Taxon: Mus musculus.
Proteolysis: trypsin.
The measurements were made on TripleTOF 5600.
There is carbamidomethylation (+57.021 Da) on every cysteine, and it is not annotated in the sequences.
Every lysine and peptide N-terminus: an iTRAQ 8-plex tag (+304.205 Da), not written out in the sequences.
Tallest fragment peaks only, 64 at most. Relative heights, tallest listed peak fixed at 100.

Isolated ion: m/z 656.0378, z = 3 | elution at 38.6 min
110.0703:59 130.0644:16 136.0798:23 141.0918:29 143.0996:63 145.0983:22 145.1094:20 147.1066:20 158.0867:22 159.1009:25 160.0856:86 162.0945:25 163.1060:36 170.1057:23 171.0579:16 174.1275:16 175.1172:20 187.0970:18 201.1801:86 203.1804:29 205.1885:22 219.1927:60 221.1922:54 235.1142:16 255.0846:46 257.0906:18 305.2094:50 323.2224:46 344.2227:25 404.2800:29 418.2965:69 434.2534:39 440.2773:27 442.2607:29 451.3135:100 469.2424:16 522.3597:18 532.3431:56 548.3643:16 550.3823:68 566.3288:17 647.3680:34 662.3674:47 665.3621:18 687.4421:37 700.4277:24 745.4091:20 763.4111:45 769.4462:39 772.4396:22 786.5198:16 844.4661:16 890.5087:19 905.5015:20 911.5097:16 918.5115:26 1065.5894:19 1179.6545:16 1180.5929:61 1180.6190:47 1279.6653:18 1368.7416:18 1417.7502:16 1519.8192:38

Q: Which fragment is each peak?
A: imm(H) = 110.0703 | y3^2 = 344.2227 | b1 = 418.2965 | y5-18^2 = 442.2607 | y1 = 451.3135 | b2 = 532.3431 | y2 = 550.3823 | y3 = 687.4421 | b4 = 700.4277 | b5-18 = 769.4462 | y4 = 786.5198 | a6 = 890.5087 | b6 = 918.5115 | b7 = 1065.5894 | y7 = 1179.6545 | b8 = 1180.5929 | b9 = 1279.6653 | y10-17 = 1417.7502

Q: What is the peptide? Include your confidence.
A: INPASMFDVHVK - 99%

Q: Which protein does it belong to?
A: Glycogen phosphorylase, brain form (Pygb, Q8CI94), residues 558 to 569.

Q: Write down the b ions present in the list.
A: b1, b2, b4, b6, b7, b8 and b9.

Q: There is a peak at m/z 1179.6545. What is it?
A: It is y7 at m/z 1179.6545: the last 7 residues (MFDVHVK), charge 1+.

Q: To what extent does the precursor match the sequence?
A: Error -2.6 ppm vs. calculated m/z 656.0395.